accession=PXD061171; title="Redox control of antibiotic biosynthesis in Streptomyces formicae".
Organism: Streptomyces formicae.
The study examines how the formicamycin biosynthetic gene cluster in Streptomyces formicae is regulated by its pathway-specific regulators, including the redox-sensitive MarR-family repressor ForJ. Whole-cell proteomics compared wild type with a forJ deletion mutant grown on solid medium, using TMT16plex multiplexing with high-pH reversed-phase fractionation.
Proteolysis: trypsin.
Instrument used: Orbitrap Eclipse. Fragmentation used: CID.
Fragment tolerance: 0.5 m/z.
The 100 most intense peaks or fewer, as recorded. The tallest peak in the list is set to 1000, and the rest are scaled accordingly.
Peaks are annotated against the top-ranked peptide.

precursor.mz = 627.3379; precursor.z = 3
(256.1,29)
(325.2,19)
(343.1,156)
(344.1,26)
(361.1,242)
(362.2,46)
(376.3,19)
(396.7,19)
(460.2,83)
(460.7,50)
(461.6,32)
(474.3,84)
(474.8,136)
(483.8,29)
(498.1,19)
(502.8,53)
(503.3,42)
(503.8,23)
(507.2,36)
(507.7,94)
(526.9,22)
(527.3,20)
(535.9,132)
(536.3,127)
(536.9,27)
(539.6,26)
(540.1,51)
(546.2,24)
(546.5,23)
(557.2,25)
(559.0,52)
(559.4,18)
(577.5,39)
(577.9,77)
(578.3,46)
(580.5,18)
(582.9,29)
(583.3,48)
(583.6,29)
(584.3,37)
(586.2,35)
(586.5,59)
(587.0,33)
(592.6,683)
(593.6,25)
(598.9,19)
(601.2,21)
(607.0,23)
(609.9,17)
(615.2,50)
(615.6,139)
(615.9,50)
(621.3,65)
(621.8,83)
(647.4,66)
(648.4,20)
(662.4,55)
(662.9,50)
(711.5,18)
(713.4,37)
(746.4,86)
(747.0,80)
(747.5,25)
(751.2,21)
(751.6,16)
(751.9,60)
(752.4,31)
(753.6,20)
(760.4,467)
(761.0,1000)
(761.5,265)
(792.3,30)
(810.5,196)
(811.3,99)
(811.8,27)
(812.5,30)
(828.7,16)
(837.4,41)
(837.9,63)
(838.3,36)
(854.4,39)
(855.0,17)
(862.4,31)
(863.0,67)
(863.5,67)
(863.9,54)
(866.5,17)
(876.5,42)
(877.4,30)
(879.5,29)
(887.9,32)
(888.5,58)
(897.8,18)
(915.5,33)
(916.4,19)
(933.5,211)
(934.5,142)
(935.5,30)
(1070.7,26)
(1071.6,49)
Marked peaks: 361.1 y(4), 460.2 y(5), 557.2 y(6), 713.4 y(7), 876.5 y(8), 933.5 y(9), 535.9 y(10) 2+, 376.3 b(1), 647.4 b(4), 810.5 b(5), 502.8 b(7) 2+, 760.4 b(11) 2+, 887.9 b(14) 2+, 592.6 b(14) 3+, 343.1 y(4)-H2O, 474.3 b(6) 2+ or b(10) 3+, 362.2 y(4) iso1, 648.4 b(4) iso1, 811.3 b(5) iso1, 877.4 y(8) iso1, 934.5 y(9) iso1
Proposed peptide: [TMTpro]-AGLTYHGYRPVPGTS (very high)
Mods: a TMTpro tag on the N-terminus
Elemental formula: C79[13C]7H131N21[15N]2O24
Theoretical neutral mass: 1878.9913 Da
Mass error: +0.3 ppm
Bond coverage: 10 of 14
From protein: O-methyltransferase (KY5_6672c, A0A291QIR9)
Location: 320-334
Organism: Streptomyces formicae
Neutral mass: 1878.992 Da